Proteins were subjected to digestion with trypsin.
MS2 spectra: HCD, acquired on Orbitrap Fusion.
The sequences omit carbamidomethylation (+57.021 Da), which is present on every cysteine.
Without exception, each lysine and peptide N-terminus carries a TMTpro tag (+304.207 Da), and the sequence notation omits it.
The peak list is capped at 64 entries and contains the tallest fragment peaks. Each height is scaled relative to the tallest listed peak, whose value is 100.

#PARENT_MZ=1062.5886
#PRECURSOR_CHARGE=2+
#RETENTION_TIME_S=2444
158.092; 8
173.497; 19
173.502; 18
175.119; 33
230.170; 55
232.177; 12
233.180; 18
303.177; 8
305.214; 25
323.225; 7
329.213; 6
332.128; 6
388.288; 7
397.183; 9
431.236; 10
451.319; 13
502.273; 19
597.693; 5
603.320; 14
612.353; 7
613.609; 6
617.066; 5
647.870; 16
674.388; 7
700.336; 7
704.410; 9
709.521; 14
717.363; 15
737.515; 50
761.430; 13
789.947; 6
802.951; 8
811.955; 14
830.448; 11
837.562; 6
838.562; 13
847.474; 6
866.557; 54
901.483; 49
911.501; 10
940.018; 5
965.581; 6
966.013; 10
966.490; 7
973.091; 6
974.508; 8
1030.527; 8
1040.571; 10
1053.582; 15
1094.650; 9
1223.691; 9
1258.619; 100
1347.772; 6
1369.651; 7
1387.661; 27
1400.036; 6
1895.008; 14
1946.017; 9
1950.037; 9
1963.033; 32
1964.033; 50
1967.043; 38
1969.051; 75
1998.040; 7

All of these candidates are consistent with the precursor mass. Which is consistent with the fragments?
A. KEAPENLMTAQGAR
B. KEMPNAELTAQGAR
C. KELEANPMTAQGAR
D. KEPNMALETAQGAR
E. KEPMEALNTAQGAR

(E)

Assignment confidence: 99%
Assigned peaks: y1-NH3 158.092; y1 175.119; y3 303.177; cleaved tag 305.214; internal-MEA 332.128; y4 431.236; y5 502.273; y6 603.320; y7-NH3 700.336; b7²⁺ 704.410; a1 709.521; y7 717.363; b1 737.515; b8²⁺ 761.430; b9-H2O²⁺ 802.951; b9²⁺ 811.955; y8 830.448; a2 838.562; b10²⁺ 847.474; b2 866.557; y9 901.483; b11²⁺ 911.501; b12²⁺ 940.018; y10 1030.527; p-H2O²⁺ 1053.582; b4 1094.650; b5 1223.691; y12 1258.619; y13-H2O 1369.651; y13 1387.661